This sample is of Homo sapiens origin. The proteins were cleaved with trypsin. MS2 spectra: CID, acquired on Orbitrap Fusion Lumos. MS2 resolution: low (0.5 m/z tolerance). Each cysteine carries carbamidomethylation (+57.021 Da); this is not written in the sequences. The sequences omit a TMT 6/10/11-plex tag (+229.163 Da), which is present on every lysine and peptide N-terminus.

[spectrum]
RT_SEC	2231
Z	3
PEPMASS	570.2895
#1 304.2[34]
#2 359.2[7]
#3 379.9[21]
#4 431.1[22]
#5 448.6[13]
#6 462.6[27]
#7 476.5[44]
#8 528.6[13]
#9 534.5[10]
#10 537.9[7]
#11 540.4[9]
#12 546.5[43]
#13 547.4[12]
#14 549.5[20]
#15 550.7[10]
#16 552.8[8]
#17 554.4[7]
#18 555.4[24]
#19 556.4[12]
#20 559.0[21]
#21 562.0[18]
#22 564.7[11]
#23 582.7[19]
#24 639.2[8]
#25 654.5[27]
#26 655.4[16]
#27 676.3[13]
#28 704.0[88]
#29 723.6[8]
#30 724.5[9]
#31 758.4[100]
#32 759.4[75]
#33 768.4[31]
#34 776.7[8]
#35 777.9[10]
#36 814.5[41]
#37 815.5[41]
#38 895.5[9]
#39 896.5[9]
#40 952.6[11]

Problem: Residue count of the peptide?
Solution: Its length is 12 residues.

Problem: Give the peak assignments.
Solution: {"304.2": "y2+ +ER", "758.4": "y6+", "379.9": "y6++", "895.5": "y7+ +H", "448.6": "y7++", "528.6": "y8++ +C", "676.3": "y11++ +PVV", "359.2": "b1+ +E", "555.4": "b3+ +PV", "654.5": "b4+ +V", "814.5": "b5+ +C", "476.5": "b6++ +H", "582.7": "b8++ +PD", "639.2": "b9++ +L", "564.7": "parent-H2O+++"}

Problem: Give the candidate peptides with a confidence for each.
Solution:
1. EPVVCHPDLEER - 99%

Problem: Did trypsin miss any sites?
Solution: Missed cleavages: none.

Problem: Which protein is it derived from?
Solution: Tether containing UBX domain for GLUT4 (ASPSCR1, Q9BZE9), residues 321 to 332.

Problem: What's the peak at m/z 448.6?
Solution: The m/z 448.6 peak is y7++, meaning the last 7 residues (HPDLEER), charge 2+.